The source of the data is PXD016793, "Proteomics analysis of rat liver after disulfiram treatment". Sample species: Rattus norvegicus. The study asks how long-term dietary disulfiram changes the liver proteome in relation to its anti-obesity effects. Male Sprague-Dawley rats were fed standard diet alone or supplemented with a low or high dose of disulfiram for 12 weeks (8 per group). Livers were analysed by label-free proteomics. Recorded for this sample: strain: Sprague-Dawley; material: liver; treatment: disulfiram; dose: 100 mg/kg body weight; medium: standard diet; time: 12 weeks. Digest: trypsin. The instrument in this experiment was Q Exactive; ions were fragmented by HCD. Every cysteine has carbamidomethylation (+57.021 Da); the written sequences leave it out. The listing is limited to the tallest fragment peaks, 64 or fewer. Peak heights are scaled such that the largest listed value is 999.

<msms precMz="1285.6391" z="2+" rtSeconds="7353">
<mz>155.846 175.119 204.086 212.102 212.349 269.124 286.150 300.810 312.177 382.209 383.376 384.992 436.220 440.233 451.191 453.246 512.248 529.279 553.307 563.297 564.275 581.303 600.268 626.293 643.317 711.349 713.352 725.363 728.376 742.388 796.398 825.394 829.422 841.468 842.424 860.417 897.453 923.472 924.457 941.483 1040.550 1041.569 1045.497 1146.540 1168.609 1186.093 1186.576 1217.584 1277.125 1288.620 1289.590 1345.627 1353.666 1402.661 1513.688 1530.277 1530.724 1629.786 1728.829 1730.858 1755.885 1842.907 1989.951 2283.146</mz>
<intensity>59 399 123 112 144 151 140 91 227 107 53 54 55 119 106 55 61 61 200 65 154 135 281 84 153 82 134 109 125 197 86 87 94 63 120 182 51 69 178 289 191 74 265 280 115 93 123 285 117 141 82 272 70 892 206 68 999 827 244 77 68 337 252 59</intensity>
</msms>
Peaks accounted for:
y1 +R 175.12
y2 +H 312.18
y3 +Q 440.23
y4 +C 600.27
y5 +L 713.35
y6 +F 860.42
y8 +GQ 1045.50
y9 +T 1146.54
y10 +A 1217.58
y11 +A 1288.62
y12 +G 1345.63
y13 +G 1402.66
y14 +Q 1530.72
y15 +V 1629.79
y16 +V 1728.83
y17 +N 1842.91
y18 +F 1989.95
y22^2+ 1186.09
b7 581.30
b8 +F 728.38
b9 +N 842.42
b10 +V 941.48
b11 +V 1040.55
b12 +Q 1168.61
b15 +GGA 1353.67
y14-17 1513.69
b6-17 451.19
b7-18 563.30
b7-17 564.28
b8-17 711.35
b9-17 825.39
b10-18 923.47
b10-17 924.46
a7 553.31
prec-17^2+ 1277.13
internal PN 212.10
internal PNG 269.12
internal PNGL 382.21
internal PNGLF 529.28
internal PNGLFN 643.32
Proposed sequence: AGAPNGLFNVVQGGAATGQFLCQHR - 99%
Chemical formula: C111H172N36O33S
Theoretical neutral mass: 2569.2608 Da
Precursor error: +1.1 ppm
Intensity explained: 82%
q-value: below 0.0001
Protein match: 4-trimethylaminobutyraldehyde dehydrogenase (Aldh9a1, Q9JLJ3)
Organism: Rattus norvegicus
Neutral mass: 2569.264 Da